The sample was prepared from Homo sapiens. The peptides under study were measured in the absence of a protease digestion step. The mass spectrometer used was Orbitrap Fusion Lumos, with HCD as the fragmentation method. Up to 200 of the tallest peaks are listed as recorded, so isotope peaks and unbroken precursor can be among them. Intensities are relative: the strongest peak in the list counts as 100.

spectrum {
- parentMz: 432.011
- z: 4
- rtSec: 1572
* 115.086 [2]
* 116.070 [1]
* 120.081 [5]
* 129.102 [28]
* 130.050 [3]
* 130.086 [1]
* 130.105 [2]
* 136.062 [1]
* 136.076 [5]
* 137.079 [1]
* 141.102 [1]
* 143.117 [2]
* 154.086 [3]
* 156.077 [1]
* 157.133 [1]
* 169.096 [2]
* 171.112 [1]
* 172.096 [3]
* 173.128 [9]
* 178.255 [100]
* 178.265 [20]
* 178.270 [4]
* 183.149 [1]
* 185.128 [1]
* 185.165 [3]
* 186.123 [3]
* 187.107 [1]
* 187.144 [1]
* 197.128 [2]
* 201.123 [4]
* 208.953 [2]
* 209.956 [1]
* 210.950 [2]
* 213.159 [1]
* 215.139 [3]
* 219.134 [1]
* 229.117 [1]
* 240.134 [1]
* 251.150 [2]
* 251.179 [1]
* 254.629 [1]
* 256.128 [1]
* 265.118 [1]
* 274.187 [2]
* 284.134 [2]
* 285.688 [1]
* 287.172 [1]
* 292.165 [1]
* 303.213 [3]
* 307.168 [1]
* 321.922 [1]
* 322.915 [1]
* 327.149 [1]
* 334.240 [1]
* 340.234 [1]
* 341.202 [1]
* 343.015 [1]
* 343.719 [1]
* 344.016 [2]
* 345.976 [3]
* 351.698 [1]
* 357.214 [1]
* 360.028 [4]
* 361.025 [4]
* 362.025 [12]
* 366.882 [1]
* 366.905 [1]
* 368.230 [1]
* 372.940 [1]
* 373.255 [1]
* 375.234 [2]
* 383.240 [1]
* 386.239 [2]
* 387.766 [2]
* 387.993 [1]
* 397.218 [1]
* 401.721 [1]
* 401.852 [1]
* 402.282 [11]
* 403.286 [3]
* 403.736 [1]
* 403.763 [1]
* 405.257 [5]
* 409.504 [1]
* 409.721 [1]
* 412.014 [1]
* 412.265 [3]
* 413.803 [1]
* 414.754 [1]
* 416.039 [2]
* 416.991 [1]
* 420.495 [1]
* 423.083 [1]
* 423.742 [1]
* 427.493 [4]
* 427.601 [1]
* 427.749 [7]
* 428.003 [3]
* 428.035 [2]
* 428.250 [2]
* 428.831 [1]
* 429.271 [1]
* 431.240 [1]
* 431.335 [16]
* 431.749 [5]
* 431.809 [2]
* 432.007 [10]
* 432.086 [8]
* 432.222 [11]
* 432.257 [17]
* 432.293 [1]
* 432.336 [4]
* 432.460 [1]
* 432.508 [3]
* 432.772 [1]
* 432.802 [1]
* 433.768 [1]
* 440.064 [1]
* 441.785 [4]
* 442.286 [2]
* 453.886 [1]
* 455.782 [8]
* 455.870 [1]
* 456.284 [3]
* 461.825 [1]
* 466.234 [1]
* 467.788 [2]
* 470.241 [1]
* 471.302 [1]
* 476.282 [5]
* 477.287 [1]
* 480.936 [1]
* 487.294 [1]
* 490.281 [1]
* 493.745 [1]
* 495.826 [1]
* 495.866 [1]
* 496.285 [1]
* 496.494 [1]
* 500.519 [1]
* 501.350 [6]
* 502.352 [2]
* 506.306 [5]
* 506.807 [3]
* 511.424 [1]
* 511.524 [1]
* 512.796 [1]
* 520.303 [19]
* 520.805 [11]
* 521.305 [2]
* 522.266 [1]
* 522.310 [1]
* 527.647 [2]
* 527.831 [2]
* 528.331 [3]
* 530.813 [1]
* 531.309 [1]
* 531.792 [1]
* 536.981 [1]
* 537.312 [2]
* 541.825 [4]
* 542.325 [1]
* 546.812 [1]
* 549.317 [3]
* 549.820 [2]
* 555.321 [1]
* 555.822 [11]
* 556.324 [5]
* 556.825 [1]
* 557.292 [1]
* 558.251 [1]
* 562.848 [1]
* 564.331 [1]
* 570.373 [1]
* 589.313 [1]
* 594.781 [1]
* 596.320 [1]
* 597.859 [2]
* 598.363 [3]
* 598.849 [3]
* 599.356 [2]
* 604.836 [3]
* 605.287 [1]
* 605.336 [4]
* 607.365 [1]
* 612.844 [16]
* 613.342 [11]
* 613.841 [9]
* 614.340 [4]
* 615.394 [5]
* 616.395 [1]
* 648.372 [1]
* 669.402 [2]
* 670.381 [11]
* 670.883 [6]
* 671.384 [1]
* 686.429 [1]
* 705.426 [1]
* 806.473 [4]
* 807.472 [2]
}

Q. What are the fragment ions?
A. 303.213 y2; 402.282 y3; 501.350 y4; 251.179 y4^2; 615.394 y5; 686.429 y6; 343.719 y6^2; 171.112 b2; 405.257 b7^2; 455.782 b8^2; 520.303 b9^2; 555.822 b10^2; 612.844 b11^2; 129.102 y1-H2O; 130.086 y1-NH3; 598.363 y5-NH3; 669.402 y6-NH3; 546.812 b10-H2O^2; 143.117 a2; 427.749 precursor-NH3^4; 432.007 precursor^4; 428.250 int VLNT; 130.105 y1-H2O 13C; 403.286 y3 13C; 428.003 precursor-NH3^4 13C; 432.257 precursor^4 13C; 456.284 b8^2 13C; 502.352 y4 13C; 520.805 b9^2 13C; 521.305 b9^2 13C2; 556.324 b10^2 13C; 556.825 b10^2 13C2; 613.342 b11^2 13C; 613.841 b11^2 13C2; 614.340 b11^2 13C3; 616.395 y5 13C

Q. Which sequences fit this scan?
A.
- AVRRVLNTEANVVRK, 99%

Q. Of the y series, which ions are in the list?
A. y2, y3, y4, y5 and y6.